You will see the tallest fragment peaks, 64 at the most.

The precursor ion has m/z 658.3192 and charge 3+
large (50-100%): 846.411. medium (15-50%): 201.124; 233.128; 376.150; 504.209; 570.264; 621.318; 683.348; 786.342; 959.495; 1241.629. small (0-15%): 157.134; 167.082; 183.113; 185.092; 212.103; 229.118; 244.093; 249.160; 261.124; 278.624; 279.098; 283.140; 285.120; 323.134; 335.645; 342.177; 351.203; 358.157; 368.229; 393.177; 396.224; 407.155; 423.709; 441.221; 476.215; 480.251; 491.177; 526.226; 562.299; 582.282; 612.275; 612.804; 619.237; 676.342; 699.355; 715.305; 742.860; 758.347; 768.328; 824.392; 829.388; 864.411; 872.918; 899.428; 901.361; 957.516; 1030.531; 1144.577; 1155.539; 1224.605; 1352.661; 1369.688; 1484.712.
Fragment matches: y_2 +HE (285.120), y_3 +R (441.221), y_4 +E (570.264), y_5 +I (683.348), y_5++ (342.177), y_6 +Y (846.411), y_6++ (423.709), y_7 +I (959.495), y_7++ (480.251), y_8 +A (1030.531), y_9 +N (1144.577), y_10 +P (1241.629), y_10++ (621.318), y_11 +Q (1369.688), y_12 +D (1484.712), y_12++ (742.860), y_13++ +Y (824.392), y_14++ +P (872.918), y_14+++ (582.282), b_2 +ID (229.118), y_10-NH3 (1224.605), y_10-NH3++ (612.804), y_11-NH3 (1352.661), y_11-H2O++ (676.342), y_14-NH3++ (864.411), a_2 (201.124), internal PN (212.103), internal PY-CO (233.128), internal DQ (244.093), internal PY (261.124), internal YD (279.098), internal PNA (283.140), internal DPY (376.150), internal PNAI (396.224), internal YDQ (407.155), internal DPYD (491.177), internal PYDQ (504.209), internal YIER (562.299), internal PYDQPN (715.305)
First choice: IDPYDQPNAIYIERHE 99%
Modified residues: none; Formula: C88H129N23O29; Calculated mass: 1971.9327 Da; Error: +1.6 ppm; Intensity explained: 80%; Bond coverage: 13 of 15; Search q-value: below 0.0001; From protein: Sortilin-related receptor (Sorl1, O88307); Residues: 255-270

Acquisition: The study identifies MHC class II peptides from Francisella tularensis presented by mouse bone marrow-derived dendritic cells infected with the LVS strain or its dsbA deletion mutant, with lipopolysaccharide-stimulated uninfected cells as controls. It also compares the proteomes of in vitro cultured LVS and LVS dsbA mutant bacteria by label-free quantitation. No protease digestion was performed before the peptides were measured. MS used: Q Exactive.